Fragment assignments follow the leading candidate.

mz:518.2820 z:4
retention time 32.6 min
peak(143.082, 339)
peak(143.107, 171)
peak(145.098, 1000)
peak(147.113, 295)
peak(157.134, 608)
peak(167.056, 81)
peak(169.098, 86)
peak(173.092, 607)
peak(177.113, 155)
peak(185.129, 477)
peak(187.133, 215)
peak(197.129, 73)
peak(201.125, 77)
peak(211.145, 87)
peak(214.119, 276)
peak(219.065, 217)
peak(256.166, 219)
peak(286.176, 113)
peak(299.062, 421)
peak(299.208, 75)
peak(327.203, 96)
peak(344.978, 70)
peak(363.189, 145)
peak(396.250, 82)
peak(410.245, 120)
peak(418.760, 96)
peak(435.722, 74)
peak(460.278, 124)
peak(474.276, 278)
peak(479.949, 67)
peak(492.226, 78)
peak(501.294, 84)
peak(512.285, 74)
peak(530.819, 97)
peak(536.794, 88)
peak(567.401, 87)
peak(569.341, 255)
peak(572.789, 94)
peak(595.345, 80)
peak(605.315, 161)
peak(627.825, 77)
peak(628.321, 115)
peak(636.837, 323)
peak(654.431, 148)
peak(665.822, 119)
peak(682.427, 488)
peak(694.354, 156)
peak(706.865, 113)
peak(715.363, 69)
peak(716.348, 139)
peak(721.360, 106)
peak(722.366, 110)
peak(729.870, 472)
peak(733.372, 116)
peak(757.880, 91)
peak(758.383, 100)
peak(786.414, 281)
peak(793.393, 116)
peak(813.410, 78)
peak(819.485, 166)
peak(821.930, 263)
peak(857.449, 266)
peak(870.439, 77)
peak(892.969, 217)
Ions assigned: 145.098 a2 | 147.113 y1 | 173.092 b2 | 201.125 y2-NH3 | 214.119 int. AAA | 256.166 int. AIA | 286.176 b3 | 327.203 int. AIAA | 410.245 b5-H2O | 460.278 y4 | 536.794 y9^2 | 628.321 y11-NH3^2 | 636.837 y11^2 | 694.354 y12^2 | 721.360 y13-NH3^2 | 729.870 y13^2 | 786.414 y14^2 | 813.410 y15-NH3^2 | 821.930 y15^2 | 857.449 y16^2 | 892.969 y17^2
Best candidate: TAIAAALADAENRARDLT[+27.9949]AK (85%)
Chemical formula: C86H148N28O31
Calculated monoisotopic mass: 2069.0865 Da
Precursor error: +6.0 ppm
Explained intensity: 44%
Backbone bonds with an ion: 11 of 19
Organism: Nitrospira moscoviensis
Precursor neutral mass: 2069.099 Da

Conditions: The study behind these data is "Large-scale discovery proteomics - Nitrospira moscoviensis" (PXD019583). The sample was obtained from Nitrospira moscoviensis. Experimental condition: strain: M-1; genome: NZ_CP011801.1; material: cells; medium: NOB mineral salts medium with nitrite; setting: membrane bioreactor, steady state; extract: membrane protein fraction (DDM solubilised). The proteins were cleaved with trypsin. MS instrument: Q Exactive.